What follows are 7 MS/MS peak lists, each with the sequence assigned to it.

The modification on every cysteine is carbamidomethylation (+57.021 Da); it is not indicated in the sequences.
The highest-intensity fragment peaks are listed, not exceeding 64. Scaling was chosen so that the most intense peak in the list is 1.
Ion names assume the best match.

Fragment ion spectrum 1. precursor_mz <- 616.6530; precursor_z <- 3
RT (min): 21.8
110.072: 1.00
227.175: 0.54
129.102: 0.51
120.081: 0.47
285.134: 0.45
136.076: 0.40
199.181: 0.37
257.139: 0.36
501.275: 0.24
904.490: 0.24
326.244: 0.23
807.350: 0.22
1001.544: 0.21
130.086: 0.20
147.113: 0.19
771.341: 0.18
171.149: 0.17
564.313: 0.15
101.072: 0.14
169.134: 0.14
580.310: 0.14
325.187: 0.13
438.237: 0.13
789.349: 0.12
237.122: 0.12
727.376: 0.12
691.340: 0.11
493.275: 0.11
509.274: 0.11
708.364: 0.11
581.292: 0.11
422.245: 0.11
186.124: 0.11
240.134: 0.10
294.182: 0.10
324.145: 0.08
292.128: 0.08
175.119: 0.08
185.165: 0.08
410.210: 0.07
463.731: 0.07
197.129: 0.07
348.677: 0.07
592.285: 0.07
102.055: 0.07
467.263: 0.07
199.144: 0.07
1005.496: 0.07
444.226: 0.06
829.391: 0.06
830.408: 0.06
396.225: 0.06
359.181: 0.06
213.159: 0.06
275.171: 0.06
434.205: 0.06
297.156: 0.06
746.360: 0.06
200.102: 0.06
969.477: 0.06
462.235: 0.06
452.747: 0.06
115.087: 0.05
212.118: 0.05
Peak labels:
imm(Q)	101.072
imm(E)	102.055
imm(H)	110.072
imm(F)	120.081
y1-H2O	129.102
y1-NH3	130.086
imm(Y)	136.076
y1	147.113
internal PV-CO	169.134
internal GK	186.124
internal PV	197.129
internal QA	200.102
a2	257.139
y2	275.171
b2	285.134
internal YQ	292.128
internal PPV	294.182
b3-H2O	324.145
internal PVQ	325.187
internal PVQA	396.225
internal QAAY	434.205
y3	438.237
y8^2	452.747
internal FGKE	462.235
b8-H2O^2	463.731
internal PVQAA	467.263
internal PPVQA	493.275
y9^2	501.275
y4	509.274
internal PPVQAA	564.313
y5	580.310
y6-NH3	691.340
y6	708.364
b6	746.360
b7-H2O	829.391
y8	904.490
y9	1001.544
Likeliest peptide: HFGKEFTPPVQAAYQK
Certainty: 99%
Monoisotopic mass: 1846.9366 Da
Species: Homo sapiens

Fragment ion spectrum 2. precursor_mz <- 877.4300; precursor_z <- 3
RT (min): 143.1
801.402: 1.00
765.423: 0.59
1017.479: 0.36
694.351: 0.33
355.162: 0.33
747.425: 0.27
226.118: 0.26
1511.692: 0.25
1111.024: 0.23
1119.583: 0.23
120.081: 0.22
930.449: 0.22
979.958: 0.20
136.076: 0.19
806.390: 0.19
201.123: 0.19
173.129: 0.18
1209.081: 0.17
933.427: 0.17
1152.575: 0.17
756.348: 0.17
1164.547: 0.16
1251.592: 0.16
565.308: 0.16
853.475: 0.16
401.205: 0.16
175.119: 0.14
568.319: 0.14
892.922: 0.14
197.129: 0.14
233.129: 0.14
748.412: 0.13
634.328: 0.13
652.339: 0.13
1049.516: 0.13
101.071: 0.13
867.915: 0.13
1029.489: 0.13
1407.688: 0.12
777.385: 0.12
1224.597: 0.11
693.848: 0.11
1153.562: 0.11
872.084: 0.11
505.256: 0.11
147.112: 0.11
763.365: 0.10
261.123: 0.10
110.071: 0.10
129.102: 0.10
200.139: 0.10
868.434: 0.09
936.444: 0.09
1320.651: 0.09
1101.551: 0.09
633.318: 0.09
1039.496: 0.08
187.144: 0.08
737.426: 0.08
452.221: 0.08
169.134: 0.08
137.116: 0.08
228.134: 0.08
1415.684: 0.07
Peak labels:
imm(Q)	101.071
imm(H)	110.071
imm(F)	120.081
imm(Y)	136.076
internal SL-CO	173.129
y1	175.119
internal SL	201.123
internal PQ	226.118
internal PY-CO	233.129
internal PY	261.123
internal PQE	355.162
y7^2	401.205
b4	452.221
y4	505.256
b5	565.308
y5	633.318
b6-H2O	634.328
b6	652.339
a7	737.426
y13^2	756.348
b7	765.423
y7	801.402
y8	930.449
y16^2	933.427
y9	1017.479
b10	1119.583
y10	1164.547
y11	1251.592
y13	1511.692
Likeliest peptide: HNSLLSLPQEPYSFSEPAQQAMR
Certainty: 99%
Monoisotopic mass: 2629.2595 Da
Species: Homo sapiens

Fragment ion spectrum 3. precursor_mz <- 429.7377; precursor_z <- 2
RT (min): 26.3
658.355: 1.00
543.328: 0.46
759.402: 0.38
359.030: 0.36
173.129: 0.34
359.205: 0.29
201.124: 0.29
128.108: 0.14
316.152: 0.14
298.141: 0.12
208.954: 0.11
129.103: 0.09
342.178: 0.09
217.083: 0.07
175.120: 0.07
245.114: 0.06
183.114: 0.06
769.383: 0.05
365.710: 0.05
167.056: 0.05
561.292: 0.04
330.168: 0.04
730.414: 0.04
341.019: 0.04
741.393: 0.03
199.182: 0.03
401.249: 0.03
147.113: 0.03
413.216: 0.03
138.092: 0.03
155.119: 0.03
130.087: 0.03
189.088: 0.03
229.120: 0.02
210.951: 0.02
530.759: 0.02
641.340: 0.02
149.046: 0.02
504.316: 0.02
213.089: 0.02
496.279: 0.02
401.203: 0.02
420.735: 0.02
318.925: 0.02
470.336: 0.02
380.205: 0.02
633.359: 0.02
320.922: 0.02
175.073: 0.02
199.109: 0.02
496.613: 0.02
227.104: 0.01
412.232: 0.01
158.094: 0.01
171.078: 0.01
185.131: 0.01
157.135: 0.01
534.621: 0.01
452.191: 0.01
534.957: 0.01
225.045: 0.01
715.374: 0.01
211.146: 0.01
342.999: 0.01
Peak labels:
internal IA-CO	157.135
y1-NH3	158.094
a2	173.129
y1	175.120
b2-H2O	183.114
internal IA	185.131
internal TD-CO	189.088
b2	201.124
internal TD	217.083
internal DI	229.120
b3-H2O	298.141
b3	316.152
internal TDI	330.168
y3-NH3	342.178
y3	359.205
y7^2	380.205
internal TDIA	401.203
y4-H2O	412.232
y4-NH3	413.216
precursor-H2O^2	420.735
y5	543.328
y6	658.355
y7-H2O	741.393
y7	759.402
Likeliest peptide: VTDIAPSR
Certainty: 99%
Monoisotopic mass: 857.4607 Da
Species: Homo sapiens

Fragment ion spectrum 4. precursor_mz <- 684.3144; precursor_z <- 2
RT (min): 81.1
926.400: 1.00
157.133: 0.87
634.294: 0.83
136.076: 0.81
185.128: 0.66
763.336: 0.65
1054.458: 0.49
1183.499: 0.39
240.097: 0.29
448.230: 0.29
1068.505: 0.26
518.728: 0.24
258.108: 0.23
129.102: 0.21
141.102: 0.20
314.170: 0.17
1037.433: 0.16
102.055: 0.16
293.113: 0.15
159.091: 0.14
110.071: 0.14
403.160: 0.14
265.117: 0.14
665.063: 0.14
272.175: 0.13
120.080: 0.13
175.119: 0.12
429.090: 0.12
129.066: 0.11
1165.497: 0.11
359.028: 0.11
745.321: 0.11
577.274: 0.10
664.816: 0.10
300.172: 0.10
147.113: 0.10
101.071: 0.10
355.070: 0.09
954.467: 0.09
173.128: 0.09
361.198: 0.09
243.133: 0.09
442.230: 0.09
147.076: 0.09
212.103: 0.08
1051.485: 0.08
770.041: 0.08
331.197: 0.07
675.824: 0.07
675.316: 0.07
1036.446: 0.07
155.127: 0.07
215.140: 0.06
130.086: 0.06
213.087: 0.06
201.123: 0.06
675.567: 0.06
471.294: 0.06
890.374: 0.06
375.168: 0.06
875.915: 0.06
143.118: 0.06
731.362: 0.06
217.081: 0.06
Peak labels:
imm(Q)	101.071
imm(E)	102.055
imm(Y)	136.076
a2	157.133
imm(W)	159.091
y1	175.119
b2	185.128
internal LE-CO	215.140
internal ES	217.081
internal EQ-H2O	240.097
internal LE	243.133
internal EQ	258.108
internal YE-CO	265.117
internal YE	293.113
b3	314.170
y2	361.198
internal ESW	403.160
b4	442.230
y3	448.230
y8-H2O^2	518.728
y4	577.274
y5	634.294
y6-H2O	745.321
y6	763.336
y7	926.400
y8-H2O	1036.446
y8-NH3	1037.433
y8	1054.458
y9-H2O	1165.497
y9	1183.499
Likeliest peptide: ALEQYEGESWR
Certainty: 99%
Monoisotopic mass: 1366.6153 Da
Species: Homo sapiens

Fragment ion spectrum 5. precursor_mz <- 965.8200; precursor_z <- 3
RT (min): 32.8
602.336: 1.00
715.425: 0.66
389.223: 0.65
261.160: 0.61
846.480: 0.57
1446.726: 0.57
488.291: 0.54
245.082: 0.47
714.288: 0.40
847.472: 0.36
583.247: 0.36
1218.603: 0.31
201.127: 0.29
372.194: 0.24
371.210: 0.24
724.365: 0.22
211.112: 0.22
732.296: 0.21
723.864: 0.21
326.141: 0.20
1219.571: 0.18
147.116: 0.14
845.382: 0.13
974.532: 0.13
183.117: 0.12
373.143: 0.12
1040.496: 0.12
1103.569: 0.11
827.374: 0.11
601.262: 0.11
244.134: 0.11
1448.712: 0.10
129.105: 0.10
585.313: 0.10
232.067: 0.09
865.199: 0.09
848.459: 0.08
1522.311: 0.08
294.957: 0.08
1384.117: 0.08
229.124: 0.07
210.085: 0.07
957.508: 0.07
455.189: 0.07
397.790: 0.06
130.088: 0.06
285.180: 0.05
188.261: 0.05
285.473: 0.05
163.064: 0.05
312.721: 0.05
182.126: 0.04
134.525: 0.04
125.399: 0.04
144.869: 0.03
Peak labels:
y1-H2O	129.105
y1-NH3	130.088
y1	147.116
b2-H2O	183.117
b2	201.127
y2-NH3	244.134
y2	261.160
y3-H2O	371.210
y3-NH3	372.194
internal DEQ	373.143
y3	389.223
y4	488.291
y5-NH3	585.313
y5	602.336
y6	715.425
y12^2	723.864
y12^2 isotope	724.365
y8-NH3	957.508
y8	974.532
y9	1103.569
y10	1218.603
y12	1446.726
Likeliest peptide: TVAAIFRGRMSMKEVDEQMLNVQNK
Certainty: 90%
Monoisotopic mass: 2894.4565 Da

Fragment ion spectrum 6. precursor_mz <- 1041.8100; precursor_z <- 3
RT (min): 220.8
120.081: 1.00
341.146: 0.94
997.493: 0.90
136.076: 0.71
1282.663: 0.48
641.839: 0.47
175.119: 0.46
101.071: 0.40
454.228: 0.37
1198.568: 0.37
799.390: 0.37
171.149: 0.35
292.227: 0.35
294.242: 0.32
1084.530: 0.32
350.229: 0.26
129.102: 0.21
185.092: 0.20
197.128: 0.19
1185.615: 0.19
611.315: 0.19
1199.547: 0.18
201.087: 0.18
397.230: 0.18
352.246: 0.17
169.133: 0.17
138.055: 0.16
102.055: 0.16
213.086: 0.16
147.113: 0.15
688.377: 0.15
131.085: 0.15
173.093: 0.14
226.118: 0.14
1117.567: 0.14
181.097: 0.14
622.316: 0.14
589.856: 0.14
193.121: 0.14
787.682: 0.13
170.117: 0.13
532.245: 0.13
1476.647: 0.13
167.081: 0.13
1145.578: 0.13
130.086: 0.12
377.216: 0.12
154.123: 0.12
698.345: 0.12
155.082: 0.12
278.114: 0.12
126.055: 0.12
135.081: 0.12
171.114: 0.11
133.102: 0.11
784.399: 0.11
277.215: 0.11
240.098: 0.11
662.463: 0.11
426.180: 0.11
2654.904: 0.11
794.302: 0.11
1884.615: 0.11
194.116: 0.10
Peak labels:
imm(Q)	101.071
imm(E)	102.055
imm(F)	120.081
imm(Y)	136.076
internal AE-CO	173.093
y1	175.119
a2	185.092
internal AE	201.087
b2	213.086
internal YN	278.114
b3	341.146
y3	377.216
b4	454.228
y5	611.315
b6-H2O	622.316
y6	698.345
y7	799.390
y9	997.493
y10	1084.530
y11	1198.568
y13	1476.647
Likeliest peptide: PDQISVSEFIAETTEDYNSPTTSSFTTR
Certainty: 90%
Monoisotopic mass: 3122.4204 Da
Species: Homo sapiens

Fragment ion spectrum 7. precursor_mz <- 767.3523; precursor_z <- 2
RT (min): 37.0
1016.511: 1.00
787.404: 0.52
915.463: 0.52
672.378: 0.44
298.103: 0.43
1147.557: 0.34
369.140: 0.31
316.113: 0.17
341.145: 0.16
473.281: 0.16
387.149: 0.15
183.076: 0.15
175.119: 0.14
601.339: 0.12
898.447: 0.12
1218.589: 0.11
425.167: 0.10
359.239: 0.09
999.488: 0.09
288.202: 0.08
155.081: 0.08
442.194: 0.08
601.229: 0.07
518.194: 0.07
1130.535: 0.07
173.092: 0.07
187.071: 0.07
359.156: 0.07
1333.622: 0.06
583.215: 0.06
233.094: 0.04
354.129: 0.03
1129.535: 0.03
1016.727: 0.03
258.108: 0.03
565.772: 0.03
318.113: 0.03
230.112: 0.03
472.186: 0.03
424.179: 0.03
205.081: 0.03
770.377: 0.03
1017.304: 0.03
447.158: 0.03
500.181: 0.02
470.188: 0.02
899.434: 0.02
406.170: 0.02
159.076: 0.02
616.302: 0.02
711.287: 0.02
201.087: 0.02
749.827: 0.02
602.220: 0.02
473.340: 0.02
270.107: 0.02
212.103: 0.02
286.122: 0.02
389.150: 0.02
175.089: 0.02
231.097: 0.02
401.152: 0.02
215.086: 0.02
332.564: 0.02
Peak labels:
internal AD-CO	159.076
a2	173.092
y1	175.119
b2-H2O	183.076
internal AD	187.071
b2	201.087
internal TQ-H2O	212.103
internal MT-H2O	215.086
internal TQ	230.112
internal MT	233.094
internal ADA	258.108
y2	288.202
b3-H2O	298.103
b3	316.113
internal DAM	318.113
a4	359.156
y3	359.239
b4-H2O	369.140
b4	387.149
internal ADAM	389.150
y4	473.281
b5-H2O	500.181
b5	518.194
y10-NH3^2	565.772
b6-H2O	601.229
y5	601.339
y6	672.378
y7-NH3	770.377
y7	787.404
y8	915.463
y9-NH3	999.488
y9	1016.511
y10-H2O	1129.535
y10	1147.557
y11	1218.589
y12	1333.622
Likeliest peptide: EADAMTQDAQNALR
Certainty: 99%
Monoisotopic mass: 1532.6889 Da
Species: Homo sapiens

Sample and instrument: organism=Homo sapiens. Fragmented by HCD.